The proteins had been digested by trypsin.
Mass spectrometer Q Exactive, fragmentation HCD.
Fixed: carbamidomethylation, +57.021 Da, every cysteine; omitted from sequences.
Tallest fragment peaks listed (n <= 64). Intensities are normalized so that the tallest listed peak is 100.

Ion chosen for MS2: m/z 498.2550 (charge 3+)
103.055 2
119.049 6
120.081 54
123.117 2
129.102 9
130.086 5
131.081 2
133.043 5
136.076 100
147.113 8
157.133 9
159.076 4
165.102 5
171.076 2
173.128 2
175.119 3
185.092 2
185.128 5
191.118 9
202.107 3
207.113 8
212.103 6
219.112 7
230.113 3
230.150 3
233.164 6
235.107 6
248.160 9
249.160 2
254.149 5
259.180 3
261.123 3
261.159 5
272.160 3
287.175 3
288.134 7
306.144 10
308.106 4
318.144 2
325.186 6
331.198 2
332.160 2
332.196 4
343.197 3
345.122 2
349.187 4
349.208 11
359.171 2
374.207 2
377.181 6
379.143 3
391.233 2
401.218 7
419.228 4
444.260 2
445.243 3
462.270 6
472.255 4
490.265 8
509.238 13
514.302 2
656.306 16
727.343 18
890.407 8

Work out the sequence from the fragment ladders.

A precursor at m/z 498.2550 with charge 3+ means a neutral mass of 1491.743 Da.

y series, read from the C-terminus, starting from water plus a proton (19.018):
y1 147.113: +128.095 = K
y2 248.160: +101.047 = T
y3 349.208: +101.048 = T
y4 509.238: +160.030 = C(+57.02)
y5 656.306: +147.068 = F
y6 727.343: +71.037 = A
y7 890.407: +163.064 = Y
The whole peptide (MH+) lies 602.34 above the last y ion, matching a stretch of undetermined residues

b ions: N-terminus first, starting mass one proton (1.007):
b2 185.128: +184.121 = a gap consistent with A + L/I
b3 272.160: +87.032 = S
b4 343.197: +71.037 = A
b5 490.265: +147.068 = F

Given the precursor mass, the b ion at 490.265 and the y ion at 890.407 break bonds that are 113.09 apart: L/I

Together the steps give {184.121}SAFLYAFCTTK, with each open stretch written as its mass. Mass does not tell L from I, so L stands for either.

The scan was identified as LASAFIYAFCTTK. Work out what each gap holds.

LA weighs 184.121, for the gap of 184.121.
Calculated mass 1491.743 Da; observed 1491.743 Da.

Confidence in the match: 99%
Fragment ions: 120.081 -> Imm-F, 129.102 -> y1-H2O+, 130.086 -> y1-NH3+, 131.081 -> internal-AS-CO, 133.043 -> Imm-C(cam), 136.076 -> Imm-Y, 147.113 -> y1+, 157.133 -> a2+, 159.076 -> internal-AS, 185.128 -> b2+, 191.118 -> internal-AF-CO, 207.113 -> internal-YA-CO, 212.103 -> internal-ASA-H2O, 219.112 -> internal-AF, 230.113 -> internal-ASA, 230.150 -> y2-H2O+, 233.164 -> internal-FI-CO, 235.107 -> internal-YA, 248.160 -> y2+, 254.149 -> b3-H2O+, 261.159 -> internal-FI, 272.160 -> b3+, 288.134 -> internal-SAF-H2O, 306.144 -> internal-SAF, 308.106 -> internal-FC, 325.186 -> b4-H2O+, 331.198 -> y3-H2O+, 332.196 -> internal-AFI, 343.197 -> b4+, 349.208 -> y3+, 377.181 -> internal-ASAF, 379.143 -> internal-AFC, 419.228 -> internal-SAFI, 462.270 -> a5+, 472.255 -> b5-H2O+, 490.265 -> b5+, 509.238 -> y4+, 656.306 -> y5+, 727.343 -> y6+, 890.407 -> y7+